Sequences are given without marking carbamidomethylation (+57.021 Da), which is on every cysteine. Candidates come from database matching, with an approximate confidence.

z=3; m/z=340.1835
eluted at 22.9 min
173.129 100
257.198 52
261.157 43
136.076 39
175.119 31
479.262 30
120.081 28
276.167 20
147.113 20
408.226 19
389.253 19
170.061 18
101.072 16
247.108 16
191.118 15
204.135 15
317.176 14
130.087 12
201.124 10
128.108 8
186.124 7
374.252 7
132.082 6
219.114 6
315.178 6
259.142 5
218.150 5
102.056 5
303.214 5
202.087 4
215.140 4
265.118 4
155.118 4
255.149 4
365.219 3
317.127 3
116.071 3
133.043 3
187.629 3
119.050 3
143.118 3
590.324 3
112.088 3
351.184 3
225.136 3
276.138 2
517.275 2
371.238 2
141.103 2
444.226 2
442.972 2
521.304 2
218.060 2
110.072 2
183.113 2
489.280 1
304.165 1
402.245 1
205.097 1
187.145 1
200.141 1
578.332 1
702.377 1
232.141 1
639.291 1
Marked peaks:
175.119,y1
303.214,y2
374.252,y3
187.629,y3 2+
489.280,y4
590.324,y5
351.184,y6-H2O 2+
102.056,imm(E)
112.088,imm(R-NH3)
Ranked matches:
- WIETDAKR (90%)
Elemental formula: C45H71N13O14
Calculated monoisotopic mass: 1017.5243 Da
Matched intensity: 9%
Bond coverage: 5 of 7
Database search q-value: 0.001
Protein: HPr kinase/phosphorylase (hprK, A0AAE6ITZ5)
Residues: 311-318
Order not shown by the fragments: W1-E3
Apparently also in the isolation window: TVAFGGK [z=2] - y1 147.113, b2 201.124, y2 204.135, y3 261.157, y4 408.226, y5 479.262, y6 578.332

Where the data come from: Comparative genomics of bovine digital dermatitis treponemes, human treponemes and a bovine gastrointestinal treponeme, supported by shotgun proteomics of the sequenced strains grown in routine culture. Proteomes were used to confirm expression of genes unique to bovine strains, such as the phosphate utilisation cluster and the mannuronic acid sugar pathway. The sample: material: cell pellet. Protease: trypsin. Instrument = Q Exactive.